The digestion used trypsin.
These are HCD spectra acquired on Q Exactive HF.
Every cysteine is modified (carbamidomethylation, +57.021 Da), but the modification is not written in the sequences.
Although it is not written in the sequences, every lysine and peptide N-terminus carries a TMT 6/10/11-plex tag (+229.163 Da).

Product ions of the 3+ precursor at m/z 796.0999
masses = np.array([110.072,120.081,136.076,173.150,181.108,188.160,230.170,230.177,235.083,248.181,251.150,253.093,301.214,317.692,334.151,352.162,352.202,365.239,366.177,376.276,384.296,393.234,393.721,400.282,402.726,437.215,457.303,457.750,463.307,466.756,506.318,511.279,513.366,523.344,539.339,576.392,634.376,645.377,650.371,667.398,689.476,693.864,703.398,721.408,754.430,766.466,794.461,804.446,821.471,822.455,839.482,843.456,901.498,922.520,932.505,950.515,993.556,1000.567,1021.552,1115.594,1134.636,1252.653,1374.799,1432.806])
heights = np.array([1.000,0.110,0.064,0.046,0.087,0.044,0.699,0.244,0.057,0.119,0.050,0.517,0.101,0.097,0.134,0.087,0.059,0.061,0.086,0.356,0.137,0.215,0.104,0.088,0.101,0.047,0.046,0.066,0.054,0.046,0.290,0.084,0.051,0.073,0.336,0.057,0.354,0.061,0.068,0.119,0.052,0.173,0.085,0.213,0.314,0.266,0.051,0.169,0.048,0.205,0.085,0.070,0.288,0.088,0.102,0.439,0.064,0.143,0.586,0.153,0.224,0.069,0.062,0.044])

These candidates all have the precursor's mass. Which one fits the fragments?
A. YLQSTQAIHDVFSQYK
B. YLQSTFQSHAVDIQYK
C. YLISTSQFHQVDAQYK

Final answer: A, YLQSTQAIHDVFSQYK.

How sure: 0.99
Identified fragments:
110.072: imm(H)
120.081: imm(F)
136.076: imm(Y)
230.170: cleaved tag
251.150: internal-IH
253.093: internal-HD
352.162: internal-HDV
365.239: a1
366.177: internal-IHD
376.276: y1
393.234: b1
437.215: internal-AIHD
506.318: b2
539.339: y2
634.376: b3
650.371: y3-17
667.398: y3
693.864: b10(2+)
703.398: b4-18
721.408: b4
754.430: y4
794.461: a5
804.446: b5-18
822.455: b5
901.498: y5
922.520: a6
932.505: b6-18
950.515: b6
993.556: a7
1000.567: y6
1021.552: b7
1115.594: y7
1134.636: b8
1252.653: y8